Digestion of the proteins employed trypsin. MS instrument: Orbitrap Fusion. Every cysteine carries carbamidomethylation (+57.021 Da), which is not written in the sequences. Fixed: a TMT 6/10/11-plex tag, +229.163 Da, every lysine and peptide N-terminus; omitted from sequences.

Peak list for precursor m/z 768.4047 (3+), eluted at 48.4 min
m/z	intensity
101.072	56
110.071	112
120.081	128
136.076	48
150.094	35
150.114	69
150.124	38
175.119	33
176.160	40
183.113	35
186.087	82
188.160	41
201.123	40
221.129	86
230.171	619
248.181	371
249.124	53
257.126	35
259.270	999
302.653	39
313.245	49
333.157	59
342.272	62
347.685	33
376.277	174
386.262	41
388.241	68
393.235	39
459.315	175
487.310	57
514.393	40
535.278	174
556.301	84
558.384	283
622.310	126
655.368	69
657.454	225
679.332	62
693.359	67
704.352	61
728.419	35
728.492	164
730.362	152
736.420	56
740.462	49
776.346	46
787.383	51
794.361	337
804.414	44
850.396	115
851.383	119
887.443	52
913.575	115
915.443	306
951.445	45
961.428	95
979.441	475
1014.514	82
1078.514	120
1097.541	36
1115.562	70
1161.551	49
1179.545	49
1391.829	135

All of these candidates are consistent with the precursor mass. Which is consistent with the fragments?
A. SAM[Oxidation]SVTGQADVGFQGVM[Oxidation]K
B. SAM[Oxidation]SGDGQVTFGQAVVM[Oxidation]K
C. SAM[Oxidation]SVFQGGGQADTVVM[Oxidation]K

Select B (SAM[Oxidation]SGDGQVTFGQAVVM[Oxidation]K). b and y ions that find a matching peak: 4 for A, 9 for B and 4 for C.

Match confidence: probable, 90%
Annotated peaks: 101.072 -> imm Q | 120.081 -> imm F | 230.171 -> tag ion | 257.126 -> internal GQA | 333.157 -> internal FGQ | 376.277 -> y1 | 388.241 -> b2 | 459.315 -> y2-CH4SO | 535.278 -> b3 | 558.384 -> y3-CH4SO | 622.310 -> b4 | 657.454 -> y4-CH4SO | 679.332 -> b5 | 728.492 -> y5-CH4SO | 730.362 -> b6-CH4SO | 776.346 -> b6-H2O | 787.383 -> b7-CH4SO | 794.361 -> b6 | 851.383 -> b7 | 913.575 -> y7-CH4SO | 915.443 -> b8-CH4SO | 951.445 -> a8 | 961.428 -> b8-H2O | 979.441 -> b8 | 1014.514 -> b9-CH4SO | 1078.514 -> b9 | 1115.562 -> b10-CH4SO | 1161.551 -> b10-H2O